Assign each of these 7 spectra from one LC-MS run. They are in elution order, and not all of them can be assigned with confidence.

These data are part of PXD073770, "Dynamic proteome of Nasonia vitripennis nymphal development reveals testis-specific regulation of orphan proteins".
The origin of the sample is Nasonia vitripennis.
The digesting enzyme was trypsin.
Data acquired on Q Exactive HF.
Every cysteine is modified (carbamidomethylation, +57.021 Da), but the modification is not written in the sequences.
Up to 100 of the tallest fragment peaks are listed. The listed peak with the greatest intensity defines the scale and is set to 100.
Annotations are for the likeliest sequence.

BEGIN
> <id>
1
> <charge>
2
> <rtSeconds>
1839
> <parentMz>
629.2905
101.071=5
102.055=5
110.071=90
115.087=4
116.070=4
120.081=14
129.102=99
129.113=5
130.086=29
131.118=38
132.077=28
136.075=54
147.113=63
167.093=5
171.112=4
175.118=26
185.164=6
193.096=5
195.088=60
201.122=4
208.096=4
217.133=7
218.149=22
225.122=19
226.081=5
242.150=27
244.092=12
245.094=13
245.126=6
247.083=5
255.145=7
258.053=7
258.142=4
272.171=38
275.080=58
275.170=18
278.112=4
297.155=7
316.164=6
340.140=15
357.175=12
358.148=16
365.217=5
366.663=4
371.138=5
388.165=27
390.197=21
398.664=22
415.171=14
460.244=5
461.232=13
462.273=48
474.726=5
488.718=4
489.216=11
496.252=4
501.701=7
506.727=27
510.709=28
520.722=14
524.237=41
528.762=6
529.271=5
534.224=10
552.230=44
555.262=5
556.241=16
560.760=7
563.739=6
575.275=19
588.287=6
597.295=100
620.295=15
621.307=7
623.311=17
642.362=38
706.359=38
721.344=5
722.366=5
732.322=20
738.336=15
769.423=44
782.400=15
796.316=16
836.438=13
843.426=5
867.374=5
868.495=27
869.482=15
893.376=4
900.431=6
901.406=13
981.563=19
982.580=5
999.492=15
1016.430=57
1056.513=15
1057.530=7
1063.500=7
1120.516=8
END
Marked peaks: Imm-Q = 101.071; y1-H2O = 129.102; y1-NH3 = 130.086; Imm-Y = 136.075; y1 = 147.113; y2-NH3 = 201.122; y2 = 218.149; b2-NH3 = 225.122; b2 = 242.150; internal-AN(deam)G = 244.092; y3-NH3 = 258.142; y3 = 275.170; b3 = 357.175; y4 = 390.197; y5 = 461.232; y10-H2O 2+ = 563.739; y6 = 575.275; y7 = 738.336; y8 = 901.406; y9 = 1016.430
Candidates, best first: {"LQDYYNAN(deam)GAK": "99%"}
Precursor mass error: -0.7 ppm
Bonds covered: 9 of 10
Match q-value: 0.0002
From protein: Glucose-6-phosphate isomerase (100115189, A0A7M6UW58)
Precursor neutral mass: 1256.566 Da
Order not shown by the fragments: L1-Q2

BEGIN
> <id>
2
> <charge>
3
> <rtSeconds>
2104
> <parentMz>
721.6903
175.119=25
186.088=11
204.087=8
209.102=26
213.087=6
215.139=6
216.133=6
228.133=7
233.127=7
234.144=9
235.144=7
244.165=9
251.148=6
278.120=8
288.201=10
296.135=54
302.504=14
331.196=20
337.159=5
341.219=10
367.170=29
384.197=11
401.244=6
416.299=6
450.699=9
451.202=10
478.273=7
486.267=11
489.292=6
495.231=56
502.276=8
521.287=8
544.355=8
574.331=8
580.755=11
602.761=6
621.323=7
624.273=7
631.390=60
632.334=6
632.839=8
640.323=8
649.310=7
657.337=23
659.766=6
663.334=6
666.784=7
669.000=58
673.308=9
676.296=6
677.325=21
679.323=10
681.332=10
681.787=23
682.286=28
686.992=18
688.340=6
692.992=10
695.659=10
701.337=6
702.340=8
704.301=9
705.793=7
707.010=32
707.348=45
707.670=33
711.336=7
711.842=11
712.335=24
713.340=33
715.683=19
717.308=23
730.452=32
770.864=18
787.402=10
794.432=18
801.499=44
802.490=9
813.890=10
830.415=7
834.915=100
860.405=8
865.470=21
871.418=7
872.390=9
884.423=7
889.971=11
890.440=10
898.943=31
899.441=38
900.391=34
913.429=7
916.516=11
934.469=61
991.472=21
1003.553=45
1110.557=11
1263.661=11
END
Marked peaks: no ion series assigned
Candidates, best first: no peptide assigned
Precursor neutral mass: 2162.049 Da

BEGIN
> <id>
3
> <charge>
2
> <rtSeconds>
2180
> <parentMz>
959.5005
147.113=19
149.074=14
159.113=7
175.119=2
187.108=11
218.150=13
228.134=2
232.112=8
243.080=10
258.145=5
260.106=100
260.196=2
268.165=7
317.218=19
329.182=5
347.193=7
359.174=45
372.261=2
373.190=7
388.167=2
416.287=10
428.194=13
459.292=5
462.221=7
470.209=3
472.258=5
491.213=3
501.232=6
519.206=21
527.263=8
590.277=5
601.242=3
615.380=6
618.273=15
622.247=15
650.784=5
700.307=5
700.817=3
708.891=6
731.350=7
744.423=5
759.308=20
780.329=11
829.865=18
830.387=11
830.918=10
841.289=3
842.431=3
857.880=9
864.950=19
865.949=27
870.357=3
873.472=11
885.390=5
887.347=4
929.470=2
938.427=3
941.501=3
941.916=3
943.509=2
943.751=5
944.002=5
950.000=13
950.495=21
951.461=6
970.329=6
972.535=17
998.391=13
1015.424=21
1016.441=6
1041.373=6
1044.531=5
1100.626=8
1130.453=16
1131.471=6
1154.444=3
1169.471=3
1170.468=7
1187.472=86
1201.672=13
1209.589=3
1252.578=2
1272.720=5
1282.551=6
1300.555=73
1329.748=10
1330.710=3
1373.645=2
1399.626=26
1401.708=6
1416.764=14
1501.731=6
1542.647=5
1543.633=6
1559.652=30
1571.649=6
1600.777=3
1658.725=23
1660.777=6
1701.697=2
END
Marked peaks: y1 = 147.113; a2 = 159.113; b2 = 187.108; b3 = 258.145; y2 = 260.196; y3 = 317.218; y4 = 416.287; b5 = 501.232; y6 = 615.380; y14 2+ = 708.891; y7 = 744.423; y17 2+ = 865.949; y8 = 873.472; precursor-H2O 2+ = 950.000; precursor-NH3 2+ = 950.495; y9 = 972.535; b11 = 1044.531; y10 = 1100.626; y11 = 1201.672; y12 = 1272.720; y13 = 1329.748; b14 = 1373.645; y14 = 1416.764; b15 = 1501.731; b16 = 1600.777
Candidates, best first: {"SVANESGATKVEEAQVGLK isolated at M+1": "99%"}
Bonds covered: 16 of 18
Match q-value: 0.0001
From protein: Uncharacterized protein (A0A7M7Q3P4)
Precursor neutral mass: 1916.986 Da (M+1 peak)
Order not shown by the fragments: S1-V2, N4-E5

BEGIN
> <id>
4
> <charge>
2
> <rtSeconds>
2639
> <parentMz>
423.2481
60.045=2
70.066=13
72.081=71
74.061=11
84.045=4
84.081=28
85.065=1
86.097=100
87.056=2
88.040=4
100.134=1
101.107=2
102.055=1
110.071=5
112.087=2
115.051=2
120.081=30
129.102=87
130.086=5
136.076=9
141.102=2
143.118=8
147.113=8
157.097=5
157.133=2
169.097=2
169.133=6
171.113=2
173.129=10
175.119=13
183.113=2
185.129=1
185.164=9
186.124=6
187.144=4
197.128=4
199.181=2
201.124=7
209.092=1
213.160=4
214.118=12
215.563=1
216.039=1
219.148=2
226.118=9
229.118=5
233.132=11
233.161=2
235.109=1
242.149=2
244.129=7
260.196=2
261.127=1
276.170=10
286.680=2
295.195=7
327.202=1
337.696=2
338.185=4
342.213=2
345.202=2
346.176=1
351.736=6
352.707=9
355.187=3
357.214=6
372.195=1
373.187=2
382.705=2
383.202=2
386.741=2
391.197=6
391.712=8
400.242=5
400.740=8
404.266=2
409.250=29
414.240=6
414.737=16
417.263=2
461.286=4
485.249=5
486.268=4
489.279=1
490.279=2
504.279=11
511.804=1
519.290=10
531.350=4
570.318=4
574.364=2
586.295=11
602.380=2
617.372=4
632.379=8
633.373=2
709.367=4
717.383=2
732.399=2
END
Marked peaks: Imm-P = 70.066; Imm-V = 72.081; Imm-K-NH3 = 84.081; Imm-L/I = 86.097; a1 = 87.056; Imm-K = 101.107; y1-H2O = 129.102; y1-NH3 = 130.086; y1 = 147.113; a2 = 186.124; b2 = 214.118; b4-H2O 2+ = 219.148; y4-NH3 2+ = 244.129; y3-CH4SO = 327.202; b3 = 342.213; y3-H2O = 373.187; y3 = 391.197; precursor-H2O 2+ = 414.240; precursor-NH3 2+ = 414.737; y4 = 504.279; y5 = 632.379
Candidates, best first: {"NVKLM(ox)PK": "25%", "none of these": "75%"}
Precursor neutral mass: 844.482 Da

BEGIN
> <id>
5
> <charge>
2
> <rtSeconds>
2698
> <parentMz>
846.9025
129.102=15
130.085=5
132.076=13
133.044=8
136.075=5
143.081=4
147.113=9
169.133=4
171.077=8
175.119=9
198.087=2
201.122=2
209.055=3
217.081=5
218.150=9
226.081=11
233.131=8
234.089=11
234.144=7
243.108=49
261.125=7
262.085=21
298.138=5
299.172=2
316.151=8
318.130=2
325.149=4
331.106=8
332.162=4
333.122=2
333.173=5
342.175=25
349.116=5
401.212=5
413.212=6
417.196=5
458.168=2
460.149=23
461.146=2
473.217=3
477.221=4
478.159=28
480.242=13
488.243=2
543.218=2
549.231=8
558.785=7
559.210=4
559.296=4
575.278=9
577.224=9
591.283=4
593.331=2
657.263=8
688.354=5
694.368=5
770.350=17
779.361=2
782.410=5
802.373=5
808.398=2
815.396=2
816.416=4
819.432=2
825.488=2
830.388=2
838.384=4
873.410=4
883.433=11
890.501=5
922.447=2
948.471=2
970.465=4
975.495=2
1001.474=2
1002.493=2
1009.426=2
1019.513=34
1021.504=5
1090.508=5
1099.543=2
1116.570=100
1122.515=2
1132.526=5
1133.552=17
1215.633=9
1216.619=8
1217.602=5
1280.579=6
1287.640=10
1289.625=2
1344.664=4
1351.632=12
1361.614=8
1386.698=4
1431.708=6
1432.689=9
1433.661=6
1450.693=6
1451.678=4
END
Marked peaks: y1-H2O = 129.102; y1-NH3 = 130.085; y1 = 147.113; y2-NH3 = 201.122; y2 = 218.150; b2-NH3 = 226.081; b2 = 243.108; internal-QVA = 299.172; y3-NH3 = 316.151; b3-NH3 = 325.149; internal-AM(ox)N = 333.122; y3 = 333.173; b3 = 342.175; b4 = 413.212; y4 = 480.242; b5-NH3 = 543.218; y5 = 593.331; b6-NH3 = 657.263; y6 = 694.368; precursor-NH3 2+ = 838.384; y8 = 922.447; y9-NH3 = 1002.493; y9 = 1019.513; y10 = 1133.552; y11 = 1280.579; y12 = 1351.632; y13-CH4SO = 1386.698; y13-H2O = 1432.689; y13-NH3 = 1433.661; y13 = 1450.693
Candidates, best first: {"NQVAM(ox)NPNNTIFDAK": "75%", "none of these": "25%"}
Precursor neutral mass: 1691.790 Da

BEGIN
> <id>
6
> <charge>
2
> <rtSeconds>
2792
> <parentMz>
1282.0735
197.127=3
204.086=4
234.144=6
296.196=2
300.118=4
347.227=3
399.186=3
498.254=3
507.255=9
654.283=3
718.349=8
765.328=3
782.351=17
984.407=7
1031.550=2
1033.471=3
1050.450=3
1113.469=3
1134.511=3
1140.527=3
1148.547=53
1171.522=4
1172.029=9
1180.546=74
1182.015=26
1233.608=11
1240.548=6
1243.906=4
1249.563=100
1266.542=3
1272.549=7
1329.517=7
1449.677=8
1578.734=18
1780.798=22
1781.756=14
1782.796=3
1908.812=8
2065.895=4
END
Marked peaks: internal-PV = 197.127; y2 = 234.144; internal-PVV = 296.196; b3 = 300.118; y3 = 347.227; b4 = 399.186; b5 = 498.254; y4 = 507.255; y5 = 654.283; y6-CH4SO = 718.349; y13 2+ = 765.328; y6 = 782.351; y8 = 984.407; y9 = 1113.469; y20-H2O 2+ = 1171.522; y20-NH3 2+ = 1172.029; y20 2+ = 1180.546; b11 = 1233.608; precursor-CH4SO 2+ = 1249.563; precursor-H2O 2+ = 1272.549; y11 = 1329.517; b13 = 1449.677; b14 = 1578.734; b16 = 1780.798; b17 = 1908.812
Candidates, best first: {"SDPVVSYRETVSEESDQM(ox)CLSK isolated at M+1": "99%"}
Bonds covered: 13 of 21
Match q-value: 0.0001
From protein: Tr-type G domain-containing protein (A0A7M7G7I0)
Precursor neutral mass: 2562.132 Da (M+1 peak)
Order not shown by the fragments: S1-D2, S6-E9, T10-V11, S12-E13, S15-D16, S21-K22

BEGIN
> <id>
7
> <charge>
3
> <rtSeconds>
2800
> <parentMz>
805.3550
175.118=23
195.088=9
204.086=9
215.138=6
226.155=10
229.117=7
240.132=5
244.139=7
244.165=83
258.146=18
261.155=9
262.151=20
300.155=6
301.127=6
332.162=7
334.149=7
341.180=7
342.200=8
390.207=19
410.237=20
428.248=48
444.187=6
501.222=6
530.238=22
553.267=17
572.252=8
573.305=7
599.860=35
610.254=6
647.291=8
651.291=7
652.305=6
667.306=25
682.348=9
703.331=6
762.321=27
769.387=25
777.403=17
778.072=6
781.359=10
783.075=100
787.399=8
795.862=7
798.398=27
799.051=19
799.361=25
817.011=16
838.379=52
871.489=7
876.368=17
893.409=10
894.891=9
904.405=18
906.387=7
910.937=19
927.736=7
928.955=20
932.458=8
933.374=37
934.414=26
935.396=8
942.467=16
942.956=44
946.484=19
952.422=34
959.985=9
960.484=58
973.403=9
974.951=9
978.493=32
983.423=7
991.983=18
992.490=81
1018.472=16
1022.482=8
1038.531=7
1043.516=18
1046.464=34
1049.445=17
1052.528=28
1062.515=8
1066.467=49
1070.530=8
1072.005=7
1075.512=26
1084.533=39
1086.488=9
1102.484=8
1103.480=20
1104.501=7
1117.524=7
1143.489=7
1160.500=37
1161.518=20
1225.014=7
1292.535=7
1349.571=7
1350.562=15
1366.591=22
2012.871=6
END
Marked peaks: y1 = 175.118; y2-H2O = 244.139; y2 = 262.151; internal-GGW = 301.127; y3 = 390.207; y4 = 553.267; b12-NH3 2+ = 572.252; b6 = 647.291; y5 = 667.306; b7 = 762.321; y6 = 781.359; y7 = 838.379; b8 = 876.368; b9 = 933.374; y8-H2O = 934.414; y8-NH3 = 935.396; y8 = 952.422; a10 = 1018.472; b10 = 1046.464; y9-NH3 = 1049.445; y9 = 1066.467; b11 = 1103.480; b12-NH3 = 1143.489; b12 = 1160.500; y11-NH3 = 1292.535; y12-NH3 = 1349.571; y12 = 1366.591
Candidates, best first: {"GGNRDFDNGLGGWNNGNNYQSR isolated at M+2": "99%"}
Bonds covered: 16 of 21
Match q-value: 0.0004
From protein: RRM domain-containing protein (100115988, A0A7M7H952)
Precursor neutral mass: 2413.043 Da (M+2 peak)
Order not shown by the fragments: G1-F6